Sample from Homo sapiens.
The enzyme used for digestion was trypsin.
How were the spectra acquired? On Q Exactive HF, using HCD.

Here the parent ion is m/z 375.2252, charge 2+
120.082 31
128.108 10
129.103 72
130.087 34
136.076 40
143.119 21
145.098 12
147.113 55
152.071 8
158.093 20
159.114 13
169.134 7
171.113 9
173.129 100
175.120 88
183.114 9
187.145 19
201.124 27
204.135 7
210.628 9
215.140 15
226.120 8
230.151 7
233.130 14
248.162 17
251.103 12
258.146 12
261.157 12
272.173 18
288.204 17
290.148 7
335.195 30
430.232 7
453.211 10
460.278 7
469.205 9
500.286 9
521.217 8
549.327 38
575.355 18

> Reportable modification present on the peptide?
None.

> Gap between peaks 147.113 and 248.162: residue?
The separation is 101.049, consistent with threonine (T) at residue mass 101.048.

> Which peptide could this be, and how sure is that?
TVTLSTK
Assignment confidence: 0.98
Next best: none

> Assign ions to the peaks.
173.129 -> a2, 129.103 -> y1-H2O, 147.113 -> y1, 549.327 -> y5, 130.087 -> y1-NH3, 335.195 -> y3, 201.124 -> b2, 248.162 -> y2, 183.114 -> b2-H2O, 230.151 -> y2-H2O

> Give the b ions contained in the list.
b2.

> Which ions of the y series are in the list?
y1, y2, y3 and y5.

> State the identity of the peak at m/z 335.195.
It is y3 at m/z 335.195: the last 3 residues (STK), charge 1+.